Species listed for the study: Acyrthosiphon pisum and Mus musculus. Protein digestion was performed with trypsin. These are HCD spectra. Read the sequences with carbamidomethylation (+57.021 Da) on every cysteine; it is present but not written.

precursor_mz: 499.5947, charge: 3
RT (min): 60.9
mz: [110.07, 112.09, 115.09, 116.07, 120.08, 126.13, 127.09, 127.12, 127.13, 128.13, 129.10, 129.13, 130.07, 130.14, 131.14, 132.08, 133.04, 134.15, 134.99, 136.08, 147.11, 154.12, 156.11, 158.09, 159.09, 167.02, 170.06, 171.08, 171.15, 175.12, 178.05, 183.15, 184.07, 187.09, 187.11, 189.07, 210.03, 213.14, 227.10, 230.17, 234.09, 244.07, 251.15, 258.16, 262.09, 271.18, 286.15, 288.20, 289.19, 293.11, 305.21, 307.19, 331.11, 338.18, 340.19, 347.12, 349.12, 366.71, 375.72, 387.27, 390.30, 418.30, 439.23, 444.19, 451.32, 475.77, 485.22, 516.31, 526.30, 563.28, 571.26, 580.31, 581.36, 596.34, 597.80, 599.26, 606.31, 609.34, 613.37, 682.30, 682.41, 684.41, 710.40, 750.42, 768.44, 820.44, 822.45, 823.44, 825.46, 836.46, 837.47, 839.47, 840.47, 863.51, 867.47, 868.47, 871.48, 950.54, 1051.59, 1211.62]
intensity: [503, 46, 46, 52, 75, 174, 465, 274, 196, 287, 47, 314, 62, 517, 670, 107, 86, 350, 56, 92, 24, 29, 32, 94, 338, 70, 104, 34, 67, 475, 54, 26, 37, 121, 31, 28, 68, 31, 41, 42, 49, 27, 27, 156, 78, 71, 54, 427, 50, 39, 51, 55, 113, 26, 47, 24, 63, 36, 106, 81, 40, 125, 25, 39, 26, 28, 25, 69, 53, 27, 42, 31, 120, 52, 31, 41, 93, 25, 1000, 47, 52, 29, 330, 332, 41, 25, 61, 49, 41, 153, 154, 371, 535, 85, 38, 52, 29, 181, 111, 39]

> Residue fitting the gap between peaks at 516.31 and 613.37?
Gap 97.06: proline (P), residue mass 97.05.

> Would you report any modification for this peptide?
Nope.

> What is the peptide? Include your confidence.
VWCTSLHPELVR
Confidence: probable, 90%
Next best: VWCTSLHPEVLR, outside chance, 5%

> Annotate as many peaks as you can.
y5 (613.37), H immonium (110.07), y1 (175.12), W immonium (159.09), y6 (750.42), y8 (950.54), a2 (258.16), internal CTS-H2O (331.11), y9 (1051.59), y6++ (375.72), y1-NH3 (158.09), y10++ (606.31), C(cam) immonium (133.04), y7 (863.51), y3 (387.27), y4 (516.31), internal CTS (349.12), y5++ (307.19), b2 (286.15), y9++ (526.30), y5-NH3 (596.34), internal PEL (340.19), R-NH3 immonium (112.09), y10 (1211.62), y6-H2O++ (366.71), y10-NH3++ (597.80), y8++ (475.77), internal SLH (338.18), internal TSLH (439.23)

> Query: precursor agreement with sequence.
The error is +1.1 ppm relative to the theoretical m/z of 499.5941.

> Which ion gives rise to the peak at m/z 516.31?
The identity of the m/z 516.31 peak is y4: the last 4 residues (ELVR), charge 1+.

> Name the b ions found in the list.
b2.

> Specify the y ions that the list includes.
y1, y3, y4, y5, y6, y7, y8, y9 and y10.